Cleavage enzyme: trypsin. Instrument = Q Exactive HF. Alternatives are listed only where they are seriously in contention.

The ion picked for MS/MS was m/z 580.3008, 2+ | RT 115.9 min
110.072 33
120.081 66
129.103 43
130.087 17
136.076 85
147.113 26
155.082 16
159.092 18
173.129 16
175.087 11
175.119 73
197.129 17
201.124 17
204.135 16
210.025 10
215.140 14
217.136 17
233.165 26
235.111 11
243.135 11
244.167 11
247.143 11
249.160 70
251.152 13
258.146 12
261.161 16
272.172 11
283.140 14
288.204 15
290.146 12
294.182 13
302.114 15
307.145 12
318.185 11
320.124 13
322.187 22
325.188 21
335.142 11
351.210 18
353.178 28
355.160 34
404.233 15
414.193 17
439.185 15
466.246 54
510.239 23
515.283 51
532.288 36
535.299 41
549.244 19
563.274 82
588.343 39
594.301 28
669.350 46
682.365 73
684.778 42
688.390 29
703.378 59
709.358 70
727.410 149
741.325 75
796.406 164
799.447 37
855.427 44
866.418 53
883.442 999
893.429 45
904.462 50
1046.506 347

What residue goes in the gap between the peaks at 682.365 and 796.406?
The residue matching the gap of 114.041 is asparagine (N), residue mass 114.043.

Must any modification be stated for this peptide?
Modifications to report: none.

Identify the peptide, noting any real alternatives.
LYSNFNFVR (high, 99%)

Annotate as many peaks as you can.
{"y7": 883.442, "y8": 1046.506, "y6": 796.406, "imm. Y": 136.076, "y1": 175.119, "y5": 682.365, "a2": 249.160, "imm. F": 120.081, "y7-NH3": 866.418, "y4": 535.299, "y3-NH3": 404.233, "internal FV": 247.143}

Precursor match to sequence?
The m/z calculates to 580.2984, so the error is +4.2 ppm.